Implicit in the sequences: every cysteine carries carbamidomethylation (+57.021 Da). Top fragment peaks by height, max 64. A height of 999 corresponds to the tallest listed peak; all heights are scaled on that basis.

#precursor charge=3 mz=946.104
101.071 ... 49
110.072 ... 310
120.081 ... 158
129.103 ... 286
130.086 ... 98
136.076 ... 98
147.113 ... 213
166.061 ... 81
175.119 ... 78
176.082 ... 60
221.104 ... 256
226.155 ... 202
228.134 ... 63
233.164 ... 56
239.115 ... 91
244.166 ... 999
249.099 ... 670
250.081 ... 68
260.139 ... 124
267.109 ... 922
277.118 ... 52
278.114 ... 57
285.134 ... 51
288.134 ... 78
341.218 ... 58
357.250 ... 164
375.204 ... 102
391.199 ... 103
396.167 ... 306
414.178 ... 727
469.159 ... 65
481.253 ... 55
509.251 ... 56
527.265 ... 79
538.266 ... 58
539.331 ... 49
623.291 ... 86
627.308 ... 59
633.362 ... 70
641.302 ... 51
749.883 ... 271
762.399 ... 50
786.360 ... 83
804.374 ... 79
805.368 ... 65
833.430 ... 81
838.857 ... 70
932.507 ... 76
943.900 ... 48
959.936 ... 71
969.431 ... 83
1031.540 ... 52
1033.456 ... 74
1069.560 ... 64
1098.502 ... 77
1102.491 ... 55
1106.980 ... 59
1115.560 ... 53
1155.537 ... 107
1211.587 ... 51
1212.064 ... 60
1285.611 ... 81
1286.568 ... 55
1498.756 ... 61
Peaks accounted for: Q immonium 101.071, H immonium 110.072, F immonium 120.081, y1-H2O 129.103, y1-NH3 130.086, Y immonium 136.076, y1 147.113, y2-H2O 226.155, internal-IN 228.134, a2 239.115, y2 244.166, b2-H2O 249.099, b2 267.109, internal-EF 277.118, internal-NY 278.114, internal-HF 285.134, y3 357.250, internal-FIN 375.204, internal-INY 391.199, b3-H2O 396.167, b3 414.178, b4-H2O 509.251, b4 527.265, internal-FINY 538.266, b5-H2O 623.291, y5 633.362, b5 641.302, y6 762.399, b6-H2O 786.360, b6 804.374, y7 833.430, y8 932.507, b14-NH3++ 943.900, y15++ 959.936, y9 1069.560, y19++ 1211.587
ID: EHFINYLTQCHCYHVAEFELPK selected as M+1 55%; alternatively EHFINYLTQ(deam)CHCYHVAEFELPK 30%
Deamidation and a 13C precursor both add about 1 Da.
Protein match: Immunoglobulin-binding protein 1 (IGBP1, P78318)
Protein positions: 107-128
Observed mass: 2835.290 Da (M+1 peak)

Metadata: Origin (species): Homo sapiens. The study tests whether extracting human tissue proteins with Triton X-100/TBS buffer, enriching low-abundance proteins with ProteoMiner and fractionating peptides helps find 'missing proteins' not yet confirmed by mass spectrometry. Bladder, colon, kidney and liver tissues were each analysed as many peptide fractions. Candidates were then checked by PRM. Experimental condition: material: kidney tissue; method: LC-MS/MS, Q Exactive HF. Digestion of the proteins employed trypsin. Dissociation method: HCD.